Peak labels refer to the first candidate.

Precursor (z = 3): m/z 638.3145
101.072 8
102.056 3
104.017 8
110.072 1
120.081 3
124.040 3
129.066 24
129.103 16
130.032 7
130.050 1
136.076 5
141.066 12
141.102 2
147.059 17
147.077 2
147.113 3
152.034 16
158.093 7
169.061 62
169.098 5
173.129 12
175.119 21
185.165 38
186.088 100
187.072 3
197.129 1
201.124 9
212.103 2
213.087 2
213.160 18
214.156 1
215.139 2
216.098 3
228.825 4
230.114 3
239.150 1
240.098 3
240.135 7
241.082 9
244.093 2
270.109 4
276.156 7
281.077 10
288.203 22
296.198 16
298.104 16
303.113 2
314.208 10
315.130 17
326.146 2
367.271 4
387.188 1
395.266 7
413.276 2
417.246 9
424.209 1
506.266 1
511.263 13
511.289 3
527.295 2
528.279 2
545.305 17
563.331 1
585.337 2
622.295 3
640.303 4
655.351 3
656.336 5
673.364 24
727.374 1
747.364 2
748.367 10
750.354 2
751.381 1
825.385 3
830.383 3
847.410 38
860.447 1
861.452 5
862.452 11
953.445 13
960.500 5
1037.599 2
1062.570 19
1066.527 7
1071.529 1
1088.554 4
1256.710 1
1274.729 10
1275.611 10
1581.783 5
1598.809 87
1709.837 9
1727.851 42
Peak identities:
y_1 175.119
y_2 288.203
y_3 417.246
y_4 545.305
y_5 673.364
y_6 847.410
y_6 2+ 424.209
y_7 960.500
y_8 1088.554
y_12 2+ 751.381
y_13 1598.809
y_14 1727.851
b_2 186.088
b_3 315.130
b_8 825.385
b_9 953.445
b_10 1066.527
y_4-H2O 527.295
y_4-NH3 528.279
y_5-H2O 655.351
y_5-NH3 656.336
y_6-NH3 830.383
y_8-NH3 1071.529
y_13-NH3 1581.783
y_14-H2O 1709.837
b_2-NH3 169.061
b_3-NH3 298.104
b_6-NH3 622.295
a_2 158.093
internal PA-CO 141.102
internal PA 169.098
internal AD 187.072
internal DQ-CO 216.098
internal DQ 244.093
internal C[Propionamide]Q 303.113
internal PARAD 511.263
immonium Q 101.072
immonium E 102.056
Plausible peptides:
- GQEPARADQLC[Propionamide]QQELR (0.90)
Molecular formula: C77H129N27O28S
Calculated mass: 1911.9221 Da
Mass error: -0.2 ppm
Intensity explained: 60%
Bond coverage: 11 of 15
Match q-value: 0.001
Taxon: Mus musculus
Measured neutral mass: 1911.922 Da

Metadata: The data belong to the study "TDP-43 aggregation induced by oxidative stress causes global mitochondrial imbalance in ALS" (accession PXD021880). The sample comes from Mus musculus. Digestion protease: trypsin. MS instrument: Q Exactive HF. Fragment m/z values are singly charged equivalents where a charge could be assigned, and as recorded otherwise.